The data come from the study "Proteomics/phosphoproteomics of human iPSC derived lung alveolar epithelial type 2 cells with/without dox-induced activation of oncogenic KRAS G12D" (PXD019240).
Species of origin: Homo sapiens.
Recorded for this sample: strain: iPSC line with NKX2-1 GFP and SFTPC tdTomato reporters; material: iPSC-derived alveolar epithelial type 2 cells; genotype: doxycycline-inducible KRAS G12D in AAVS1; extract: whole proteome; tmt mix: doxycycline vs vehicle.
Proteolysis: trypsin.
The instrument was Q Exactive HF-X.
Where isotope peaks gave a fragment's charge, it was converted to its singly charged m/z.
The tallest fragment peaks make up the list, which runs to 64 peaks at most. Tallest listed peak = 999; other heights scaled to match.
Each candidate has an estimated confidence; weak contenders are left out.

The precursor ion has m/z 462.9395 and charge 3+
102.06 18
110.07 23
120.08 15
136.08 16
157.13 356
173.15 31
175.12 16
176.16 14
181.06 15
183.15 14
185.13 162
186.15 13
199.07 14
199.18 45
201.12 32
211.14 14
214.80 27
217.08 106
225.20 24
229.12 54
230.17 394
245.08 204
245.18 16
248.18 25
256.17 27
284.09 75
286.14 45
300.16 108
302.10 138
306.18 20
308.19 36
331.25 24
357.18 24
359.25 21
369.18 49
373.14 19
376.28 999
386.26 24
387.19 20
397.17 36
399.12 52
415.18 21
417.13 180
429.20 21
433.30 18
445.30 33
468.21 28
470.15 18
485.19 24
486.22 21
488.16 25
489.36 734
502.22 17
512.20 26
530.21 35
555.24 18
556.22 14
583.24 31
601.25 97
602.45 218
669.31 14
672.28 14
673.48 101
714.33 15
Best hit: ALDEGDIALLK(+229.16) - very high
Modified residues: a TMT 6/10/11-plex tag on K11
Formula: C59[13C]4H108N13[15N]O20
Intensity explained: 83%
Precursor neutral mass: 1385.797 Da
Residues whose order the peaks leave open: A1-L2
Peaks accounted for: 102.06 (imm E); 157.13 (a2+); 185.13 (b2+); 201.12 (int(LD-CO)); 217.08 (int(DE-CO)); 229.12 (int(LD)); 230.17 (cleaved tag); 245.08 (int(DE)); 245.18 (y2++); 284.09 (int(DEG-H2O)); 286.14 (int(GDI)); 300.16 (b3+); 302.10 (int(DEG)); 357.18 (int(GDIA)); 359.25 (y1-NH3+); 376.28 (y1+); 415.18 (int(LDEG)); 417.13 (int(DEGD)); 429.20 (b4+); 468.21 (b5-H2O+); 486.22 (b5+); 489.36 (y2+); 583.24 (b6-H2O+); 601.25 (b6+); 602.45 (y3+); 673.48 (y4+); 714.33 (b7+)